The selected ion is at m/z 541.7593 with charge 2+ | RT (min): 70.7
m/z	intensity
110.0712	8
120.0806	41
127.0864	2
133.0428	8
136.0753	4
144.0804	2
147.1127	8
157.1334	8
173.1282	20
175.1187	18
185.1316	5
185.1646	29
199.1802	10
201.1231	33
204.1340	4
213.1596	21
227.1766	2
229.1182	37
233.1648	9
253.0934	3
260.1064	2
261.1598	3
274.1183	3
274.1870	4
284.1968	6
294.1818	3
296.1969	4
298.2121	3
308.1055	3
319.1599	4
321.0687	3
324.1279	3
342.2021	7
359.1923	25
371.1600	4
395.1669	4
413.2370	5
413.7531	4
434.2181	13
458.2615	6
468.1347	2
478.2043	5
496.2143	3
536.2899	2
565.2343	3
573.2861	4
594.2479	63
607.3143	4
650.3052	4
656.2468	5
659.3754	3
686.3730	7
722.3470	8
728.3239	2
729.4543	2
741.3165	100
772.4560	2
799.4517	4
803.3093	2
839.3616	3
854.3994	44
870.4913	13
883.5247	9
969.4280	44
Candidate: LDIFC[+57.0215]C[+57.0215]VR
Conf.: 99%
Elemental formula: C46H75N13O13S2 | Calculated mass: 1081.5049 Da | Intensity explained: 61% | Cleavages seen: 7 of 7 | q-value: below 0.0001 | Observed mass: 1081.504 Da | Stretches of unproven order: none
Fragment assignments: 120.0806 immonium F, 133.0428 immonium C(cam), 175.1187 y1, 201.1231 a2, 229.1182 b2, 233.1648 internal-IF-CO, 260.1064 internal-C[+57.0215]V, 261.1598 internal-IF, 274.1870 y2, 308.1055 internal-FC[+57.0215], 321.0687 internal-C[+57.0215]C[+57.0215], 342.2021 b3, 371.1600 y5^2+, 434.2181 y3, 468.1347 internal-FC[+57.0215]C[+57.0215], 594.2479 y4, 741.3165 y5, 854.3994 y6, 969.4280 y7
Probably co-isolated: VLALLDVPDK [z=2] - 147.1127 y1, 213.1596 b2, 284.1968 b3, 359.1923 y3, 458.2615 y4, 573.2861 y5, 686.3730 y6, 799.4517 y7, 870.4913 y8

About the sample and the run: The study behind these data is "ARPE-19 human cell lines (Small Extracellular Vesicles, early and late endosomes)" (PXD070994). The biological material was derived from Homo sapiens. Sample details: strain: ARPE-19; material: late endosomes; genotype: wild type. The protein sample was treated with trypsin for digestion. Recorded on Q Exactive HF.